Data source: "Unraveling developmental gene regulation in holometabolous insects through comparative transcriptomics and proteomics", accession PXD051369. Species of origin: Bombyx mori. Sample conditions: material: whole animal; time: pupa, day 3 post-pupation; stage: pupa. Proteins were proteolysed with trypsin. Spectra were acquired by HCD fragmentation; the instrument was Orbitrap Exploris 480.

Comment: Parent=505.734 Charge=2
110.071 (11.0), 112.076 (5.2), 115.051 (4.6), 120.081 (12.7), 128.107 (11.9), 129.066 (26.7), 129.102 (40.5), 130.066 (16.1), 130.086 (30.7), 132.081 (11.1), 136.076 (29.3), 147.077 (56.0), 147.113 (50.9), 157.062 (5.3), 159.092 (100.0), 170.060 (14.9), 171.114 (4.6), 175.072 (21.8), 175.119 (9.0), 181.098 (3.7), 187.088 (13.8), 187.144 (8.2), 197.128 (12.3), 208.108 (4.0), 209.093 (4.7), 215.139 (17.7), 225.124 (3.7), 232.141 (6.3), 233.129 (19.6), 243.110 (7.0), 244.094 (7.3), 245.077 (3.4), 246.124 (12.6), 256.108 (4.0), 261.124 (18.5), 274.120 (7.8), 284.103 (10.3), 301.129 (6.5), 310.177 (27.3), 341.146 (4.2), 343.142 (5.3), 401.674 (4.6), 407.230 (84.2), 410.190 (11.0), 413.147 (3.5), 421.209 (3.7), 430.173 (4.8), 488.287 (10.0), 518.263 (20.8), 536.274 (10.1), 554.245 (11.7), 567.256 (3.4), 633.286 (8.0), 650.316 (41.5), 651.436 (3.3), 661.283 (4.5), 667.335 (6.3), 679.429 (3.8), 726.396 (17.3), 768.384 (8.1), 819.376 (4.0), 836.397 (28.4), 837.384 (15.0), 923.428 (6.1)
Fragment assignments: 147.113: y1+ +K; 310.177: y2+ +Y; 407.230: y3+ +P; 536.274: y4+ +E; 650.316: y5+ +N; 836.397: y6+ +W; 923.428: y7+ +S; 175.072: b2+ +SS; 129.102: y1-H2O+; 130.086: y1-NH3+; 518.263: y4-H2O+; 633.286: y5-NH3+; 819.376: y6-NH3+; 410.190: y6-NH3++; 157.062: b2-H2O+; 343.142: b3-H2O+; 147.077: a2+; 233.129: internal PY-CO; 244.094: internal NE; 246.124: internal SW-CO; 256.108: internal SW-H2O; 261.124: internal PY; 274.120: internal SW; 301.129: internal WN; 341.146: internal NEP; 430.173: internal WNE; 136.076: imm(Y); 159.092: imm(W)
What it could be:
1. SSWNEPYK [very high, 99%]
Mods: none
Molecular formula: C46H63N11O15
Theoretical neutral mass: 1009.4505 Da
Matched intensity: 68%
Backbone bonds with an ion: 7 of 7
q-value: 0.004
Neutral mass: 1009.453 Da